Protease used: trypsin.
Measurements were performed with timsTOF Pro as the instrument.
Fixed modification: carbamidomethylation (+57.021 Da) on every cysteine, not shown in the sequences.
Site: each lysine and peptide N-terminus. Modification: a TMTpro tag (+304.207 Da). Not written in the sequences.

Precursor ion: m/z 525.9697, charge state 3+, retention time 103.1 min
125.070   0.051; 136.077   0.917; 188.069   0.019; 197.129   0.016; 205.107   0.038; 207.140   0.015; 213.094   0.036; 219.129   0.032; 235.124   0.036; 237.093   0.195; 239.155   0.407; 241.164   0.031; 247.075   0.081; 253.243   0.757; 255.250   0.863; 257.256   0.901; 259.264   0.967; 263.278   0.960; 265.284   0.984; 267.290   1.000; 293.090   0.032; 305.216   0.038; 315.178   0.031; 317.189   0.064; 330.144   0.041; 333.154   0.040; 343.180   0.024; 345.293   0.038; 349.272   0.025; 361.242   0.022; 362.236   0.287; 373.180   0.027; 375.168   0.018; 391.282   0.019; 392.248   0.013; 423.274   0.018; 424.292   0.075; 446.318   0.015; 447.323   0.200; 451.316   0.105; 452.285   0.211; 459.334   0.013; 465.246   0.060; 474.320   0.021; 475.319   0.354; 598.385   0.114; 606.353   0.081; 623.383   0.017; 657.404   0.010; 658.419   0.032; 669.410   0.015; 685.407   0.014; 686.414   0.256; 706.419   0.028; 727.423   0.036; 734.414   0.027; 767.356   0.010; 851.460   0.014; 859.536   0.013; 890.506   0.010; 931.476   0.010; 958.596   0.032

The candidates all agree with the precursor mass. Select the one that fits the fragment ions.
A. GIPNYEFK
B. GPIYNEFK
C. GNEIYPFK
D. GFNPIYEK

Answer: A, GIPNYEFK.

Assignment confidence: 99%
Annotation: 136.077 immonium Y, 305.216 whole tag, 362.236 b1, 375.168 int(PNY), 447.323 a2, 451.316 y1, 475.319 b2, 598.385 y2, 658.419 a4, 686.414 b4, 727.423 y3, 890.506 y4